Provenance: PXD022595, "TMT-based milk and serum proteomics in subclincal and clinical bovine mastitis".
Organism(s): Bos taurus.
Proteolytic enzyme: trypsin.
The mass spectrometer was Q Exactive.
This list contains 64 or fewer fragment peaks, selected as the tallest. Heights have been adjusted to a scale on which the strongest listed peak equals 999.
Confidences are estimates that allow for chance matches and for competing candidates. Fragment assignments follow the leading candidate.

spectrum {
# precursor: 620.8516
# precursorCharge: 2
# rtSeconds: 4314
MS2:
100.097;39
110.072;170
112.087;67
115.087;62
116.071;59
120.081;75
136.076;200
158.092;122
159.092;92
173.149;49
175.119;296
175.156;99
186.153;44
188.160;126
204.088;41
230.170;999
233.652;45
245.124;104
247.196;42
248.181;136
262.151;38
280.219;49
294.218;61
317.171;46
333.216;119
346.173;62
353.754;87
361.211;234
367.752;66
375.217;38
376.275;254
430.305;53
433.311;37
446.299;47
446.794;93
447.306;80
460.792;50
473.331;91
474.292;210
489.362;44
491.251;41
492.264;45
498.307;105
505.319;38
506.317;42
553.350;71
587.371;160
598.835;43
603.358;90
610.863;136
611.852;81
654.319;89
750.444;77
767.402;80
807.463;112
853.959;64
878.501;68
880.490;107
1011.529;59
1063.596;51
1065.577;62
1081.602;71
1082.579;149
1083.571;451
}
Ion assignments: y1 175.119; y2 262.151; y5 491.251; y6 654.319; y7 767.402; y8 880.490; b1 361.211; b2 474.292; b3 587.371; b4 750.444; b5 807.463; b6 878.501; y1-NH3 158.092; y2-NH3 245.124; y3-NH3 346.173; a1 333.216; a2 446.299; precursor-H2O^2 611.852; Imm-R-NH3 112.087; Imm-Y 136.076; whole tag 230.170
Interpretation: (tmt)-MLIYGATSR
Assignment confidence: secure
Modified residues: a TMT 6/10/11-plex tag on the N-terminus
Theoretical neutral mass: 1239.6848 Da
Precursor mass error: +3.1 ppm
Explained intensity: 48%
Backbone bonds with an ion: 8 of 8
Measured neutral mass: 1239.689 Da
Order taken from the database: none